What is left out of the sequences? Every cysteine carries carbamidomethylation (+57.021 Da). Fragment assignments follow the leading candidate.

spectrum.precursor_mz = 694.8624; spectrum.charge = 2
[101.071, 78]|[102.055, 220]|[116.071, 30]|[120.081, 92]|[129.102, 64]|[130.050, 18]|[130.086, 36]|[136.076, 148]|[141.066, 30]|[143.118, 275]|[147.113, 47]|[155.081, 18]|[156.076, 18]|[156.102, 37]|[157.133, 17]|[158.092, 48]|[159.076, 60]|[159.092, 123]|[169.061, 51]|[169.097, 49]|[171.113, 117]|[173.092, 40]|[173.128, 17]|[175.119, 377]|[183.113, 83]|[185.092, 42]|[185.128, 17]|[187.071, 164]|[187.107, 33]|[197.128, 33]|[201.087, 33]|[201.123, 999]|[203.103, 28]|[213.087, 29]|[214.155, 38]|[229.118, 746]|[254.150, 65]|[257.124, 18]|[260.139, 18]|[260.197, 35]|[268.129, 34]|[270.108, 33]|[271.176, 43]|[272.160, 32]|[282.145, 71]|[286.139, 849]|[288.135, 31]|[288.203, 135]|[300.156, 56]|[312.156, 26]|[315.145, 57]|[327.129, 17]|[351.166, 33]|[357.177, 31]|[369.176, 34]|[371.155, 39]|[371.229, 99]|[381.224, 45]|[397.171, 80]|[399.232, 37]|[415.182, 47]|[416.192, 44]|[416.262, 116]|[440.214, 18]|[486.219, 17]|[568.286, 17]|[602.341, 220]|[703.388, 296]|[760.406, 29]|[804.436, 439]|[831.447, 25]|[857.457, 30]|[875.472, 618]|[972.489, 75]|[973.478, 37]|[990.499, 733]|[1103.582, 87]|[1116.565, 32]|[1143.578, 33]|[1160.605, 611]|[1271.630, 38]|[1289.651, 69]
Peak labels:
  101.071 imm(Q)
  102.055 imm(E)
  143.118 int. GL-CO
  155.081 int. AT-H2O
  158.092 y1-NH3
  159.076 int. EG-CO
  159.092 imm(W)
  169.061 int. EG-H2O
  171.113 int. GL
  173.092 int. AT
  175.119 y1
  185.092 int. TT-H2O
  187.071 int. EG
  201.123 a2
  203.103 int. TT
  229.118 b2
  260.139 int. TW-CO
  268.129 b3-H2O
  271.176 y2-NH3
  282.145 int. EGL-H2O
  286.139 b3
  288.135 int. TW
  288.203 y2
  300.156 int. EGL
  315.145 int. WQ
  357.177 int. GLDA
  399.232 y3-NH3
  415.182 int. EGLD
  416.192 int. TWQ
  416.262 y3
  602.341 y4
  703.388 y5
  804.436 y6
  857.457 y7-H2O
  875.472 y7
  972.489 y8-H2O
  990.499 y8
  1103.582 y9
  1143.578 y10-NH3
  1160.605 y10
  1271.630 y11-H2O
  1289.651 y11
Top hit: VEGLDATTWQIR - 0.99
Mods: none; Chemical formula: C61H97N17O20; Error: +0.5 ppm; Intensity explained: 84%; Backbone bonds with an ion: 11 of 11; Protein match: N-acetylmuramoyl-L-alanine amidase (Synpcc7942_2360, Q31KM9); Precursor neutral mass: 1387.710 Da

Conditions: Source species: Synechococcus elongatus PCC 7942 = FACHB-805. Sample conditions: strain: PCC 7942; material: isolated thylakoid membranes; genotype: wild type; medium: BG11; treatment: growth light (40 µmol photons m-2 s-1); time: 14 days. The proteins were cleaved with trypsin. Measurements were performed with Q Exactive as the instrument.